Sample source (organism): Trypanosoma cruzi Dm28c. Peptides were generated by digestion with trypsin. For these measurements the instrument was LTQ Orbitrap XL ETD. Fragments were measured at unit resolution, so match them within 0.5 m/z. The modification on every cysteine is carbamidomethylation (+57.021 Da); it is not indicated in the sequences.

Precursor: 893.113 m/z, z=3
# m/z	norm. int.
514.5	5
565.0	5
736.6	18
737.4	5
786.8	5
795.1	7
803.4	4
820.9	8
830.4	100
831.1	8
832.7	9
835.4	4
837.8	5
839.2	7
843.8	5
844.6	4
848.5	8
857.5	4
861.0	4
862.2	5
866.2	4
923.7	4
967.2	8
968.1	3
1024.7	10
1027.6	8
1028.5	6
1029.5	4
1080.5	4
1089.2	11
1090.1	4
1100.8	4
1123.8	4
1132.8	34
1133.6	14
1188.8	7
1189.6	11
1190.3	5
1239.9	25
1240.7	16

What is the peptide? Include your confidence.
AQTLSEDSATTTPM(ox)VTPSSVSPKPTK
ID confidence: 99%

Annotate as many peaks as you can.
514.5 -> y10(2+) | 565.0 -> y11(2+) | 736.6 -> y14(2+) | 832.7 -> b8 | 837.8 -> y16(2+) | 843.8 -> y8 | 923.7 -> y18(2+) | 967.2 -> y19(2+) | 1024.7 -> y20(2+) | 1089.2 -> y21(2+) | 1132.8 -> y22(2+) | 1188.8 -> b12-H2O | 1189.6 -> y23(2+) | 1239.9 -> y24(2+)

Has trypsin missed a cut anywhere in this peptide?
No site was missed.